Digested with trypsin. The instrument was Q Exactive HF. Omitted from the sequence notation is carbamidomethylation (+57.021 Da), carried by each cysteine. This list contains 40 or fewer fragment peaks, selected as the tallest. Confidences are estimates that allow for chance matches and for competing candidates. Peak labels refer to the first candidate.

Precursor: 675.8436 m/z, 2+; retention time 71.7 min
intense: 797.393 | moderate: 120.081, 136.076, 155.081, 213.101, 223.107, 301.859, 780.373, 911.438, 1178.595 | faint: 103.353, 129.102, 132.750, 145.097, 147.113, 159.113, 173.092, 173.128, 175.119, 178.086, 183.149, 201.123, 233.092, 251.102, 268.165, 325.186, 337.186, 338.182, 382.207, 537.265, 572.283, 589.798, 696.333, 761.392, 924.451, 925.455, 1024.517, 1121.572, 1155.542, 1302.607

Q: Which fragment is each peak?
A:
y1 175.12
y2 338.18
y4 572.28
y6 797.39
y7 911.44
y8 1024.52
y9 1121.57
y10 1178.60
y10^2+ 589.80
b2 173.09
y6-17 780.37
b2-18 155.08
b6-17 537.27
b8-18 761.39
a2 145.10
int(GPL) 268.17
int(PLN) 325.19
int(GPLN) 382.21
immonium F 120.08
immonium Y 136.08

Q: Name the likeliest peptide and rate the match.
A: TAGPLNPQSFYR
Confidence: very strong, 99%

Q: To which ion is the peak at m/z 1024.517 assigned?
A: The signal at m/z 1024.517 is annotated y8: the last 8 residues (LNPQSFYR), charge 1+.

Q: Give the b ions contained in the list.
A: b2.